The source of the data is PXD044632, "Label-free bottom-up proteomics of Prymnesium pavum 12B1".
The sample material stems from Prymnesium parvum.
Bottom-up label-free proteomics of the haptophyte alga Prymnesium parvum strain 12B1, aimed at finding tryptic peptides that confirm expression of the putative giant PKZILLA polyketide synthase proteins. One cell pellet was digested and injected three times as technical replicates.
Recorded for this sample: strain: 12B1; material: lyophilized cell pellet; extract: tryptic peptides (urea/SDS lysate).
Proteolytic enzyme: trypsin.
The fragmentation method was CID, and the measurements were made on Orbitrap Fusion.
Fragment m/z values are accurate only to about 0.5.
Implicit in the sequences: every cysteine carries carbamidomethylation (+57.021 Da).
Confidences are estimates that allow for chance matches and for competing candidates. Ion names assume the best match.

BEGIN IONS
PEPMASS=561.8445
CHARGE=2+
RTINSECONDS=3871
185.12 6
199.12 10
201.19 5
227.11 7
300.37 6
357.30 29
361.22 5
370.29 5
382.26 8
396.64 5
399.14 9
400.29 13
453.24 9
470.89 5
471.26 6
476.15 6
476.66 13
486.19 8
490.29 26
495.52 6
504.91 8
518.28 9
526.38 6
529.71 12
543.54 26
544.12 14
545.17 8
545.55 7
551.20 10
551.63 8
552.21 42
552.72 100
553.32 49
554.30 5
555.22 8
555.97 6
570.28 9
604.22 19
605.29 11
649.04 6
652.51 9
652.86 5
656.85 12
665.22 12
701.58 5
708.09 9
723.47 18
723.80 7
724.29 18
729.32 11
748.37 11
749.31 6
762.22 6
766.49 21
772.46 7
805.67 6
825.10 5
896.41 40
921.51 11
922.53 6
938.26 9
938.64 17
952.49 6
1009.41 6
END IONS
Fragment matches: 552.72 parent-18^2; 357.30 y3; 766.49 b9; 723.47 y7; 938.64 y10; 400.29 b5; 570.28 b7; 453.24 b6-18; 652.51 y6; 382.26 b5-18; 185.12 b2; 471.26 b6
Ranking:
- LAGGTAVPVPLK - firm
Modified residues: none | Molecular formula: C52H91N13O14 | Error: -5.7 ppm | Share of listed intensity explained: 30% | Cleavages seen: 5 of 11